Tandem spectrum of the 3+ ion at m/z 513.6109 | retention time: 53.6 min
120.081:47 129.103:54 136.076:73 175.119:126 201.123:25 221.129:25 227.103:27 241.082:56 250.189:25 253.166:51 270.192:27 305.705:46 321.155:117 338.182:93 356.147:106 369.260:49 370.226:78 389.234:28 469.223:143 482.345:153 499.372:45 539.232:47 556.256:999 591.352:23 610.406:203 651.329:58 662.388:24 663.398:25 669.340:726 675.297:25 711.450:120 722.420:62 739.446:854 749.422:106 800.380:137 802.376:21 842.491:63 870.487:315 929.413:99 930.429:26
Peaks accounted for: {"175.119": "y1 +R", "338.182": "y2 +Y", "469.223": "y3 +M", "556.256": "y4 +S", "669.340": "y5 +L", "800.380": "y6 +M", "929.413": "y7 +E", "305.705": "b5++", "739.446": "b6 +E", "370.226": "b6++", "870.487": "b7 +M", "321.155": "y2-NH3", "539.232": "y4-NH3", "651.329": "y5-H2O", "722.420": "b6-NH3", "201.123": "LS internal", "136.076": "imm Y"}
ID: (+42.01)-VKVLQEMLSMYR
Estimated confidence: 90%
Formula: C68H115N17O19S2
Theoretical neutral mass: 1537.7997 Da
Species: Homo sapiens
Residues the ladder does not order: V1-Q5

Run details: The specimen is from Homo sapiens. Fragmentation by HCD.